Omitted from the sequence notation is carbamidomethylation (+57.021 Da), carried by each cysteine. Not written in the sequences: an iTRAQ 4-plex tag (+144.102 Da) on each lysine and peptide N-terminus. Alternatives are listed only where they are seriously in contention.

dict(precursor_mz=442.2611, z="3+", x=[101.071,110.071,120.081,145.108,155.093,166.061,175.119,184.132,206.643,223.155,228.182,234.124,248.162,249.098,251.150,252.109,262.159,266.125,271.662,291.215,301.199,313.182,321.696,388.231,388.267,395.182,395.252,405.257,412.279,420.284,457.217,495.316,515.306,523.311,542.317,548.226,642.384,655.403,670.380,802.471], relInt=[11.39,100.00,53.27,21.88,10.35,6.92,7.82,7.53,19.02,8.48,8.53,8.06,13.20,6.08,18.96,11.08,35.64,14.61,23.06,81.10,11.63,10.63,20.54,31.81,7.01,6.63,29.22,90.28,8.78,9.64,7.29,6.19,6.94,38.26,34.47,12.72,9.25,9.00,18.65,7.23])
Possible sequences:
1. LHQFLHNK	secure, 99%
Modifications: only the fixed ones
Theoretical neutral mass: 1323.7655 Da
Mass error: -3.1 ppm
Intensity explained: 78%
Bond coverage: 6 of 7
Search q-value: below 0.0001
Source protein: E3 ubiquitin-protein ligase TRIM69 (Trim69, Q80X56)
Location: 211-218
Organism: Mus musculus
Neutral mass: 1323.761 Da
Order not fixed by the main ion series: L1-H2
Annotated peaks: 101.071 [imm Q], 110.071 [imm H], 120.081 [imm F], 145.108 [tag ion], 223.155 [int LH-CO], 251.150 [int LH], 252.109 [int HN], 262.159 [b(3)^2], 266.125 [int HQ], 271.662 [y(3)^2], 291.215 [y(1)], 388.231 [y(2)-NH3], 395.252 [b(2)], 405.257 [y(2)], 495.316 [a(3)], 523.311 [b(3)], 542.317 [y(3)], 642.384 [a(4)], 655.403 [y(4)], 670.380 [b(4)], 802.471 [y(5)]

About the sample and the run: Taxonomy: Mus musculus. Recorded for this sample: material: sperm; itraq mix: Cmtm4 knockout and wild type. The protease here was trypsin. Mass spectrometer used: Q Exactive.